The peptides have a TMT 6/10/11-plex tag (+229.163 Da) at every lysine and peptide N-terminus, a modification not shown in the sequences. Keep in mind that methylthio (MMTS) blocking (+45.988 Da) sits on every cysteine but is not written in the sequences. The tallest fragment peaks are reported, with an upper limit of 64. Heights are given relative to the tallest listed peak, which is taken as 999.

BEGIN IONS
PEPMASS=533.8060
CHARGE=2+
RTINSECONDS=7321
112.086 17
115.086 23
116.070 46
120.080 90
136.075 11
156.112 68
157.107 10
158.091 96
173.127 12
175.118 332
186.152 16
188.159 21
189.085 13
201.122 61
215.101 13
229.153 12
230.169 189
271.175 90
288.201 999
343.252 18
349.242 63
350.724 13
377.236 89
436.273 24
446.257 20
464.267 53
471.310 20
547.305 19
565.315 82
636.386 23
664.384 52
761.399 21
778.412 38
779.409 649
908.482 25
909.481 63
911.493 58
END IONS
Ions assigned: 112.086 imm. R-NH3; 120.080 imm. F; 157.107 y1-H2O; 158.091 y1-NH3; 173.127 internal-TV-CO; 175.118 y1; 201.122 internal-TV; 215.101 internal-VD; 230.169 whole tag; 271.175 y2-NH3; 288.201 y2; 436.273 a2; 446.257 b2-H2O; 464.267 b2; 547.305 b3-H2O; 565.315 b3; 636.386 a4; 664.384 b4; 761.399 b5-H2O; 779.409 b5
Ranking:
  SFTVDIR (0.65)
  FSTVDLR (0.05)
  none of these (0.30)
The fragments do not clearly separate these candidates.

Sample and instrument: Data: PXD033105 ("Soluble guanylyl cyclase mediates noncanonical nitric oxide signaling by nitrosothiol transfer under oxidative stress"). Species in the dataset: Mus musculus and Rattus norvegicus. The study asks how soluble guanylyl cyclase (GC1) alpha subunit transfers nitrosothiols to other proteins (transnitrosation) under oxidative stress, including to oxidized thioredoxin 1 and RhoA. Cysteine S-nitrosation targets were identified by TMT-labelled quantitative proteomics with biotin-switch enrichment of modified peptides. Digestion: trypsin. Measurements were performed with Q Exactive HF as the instrument.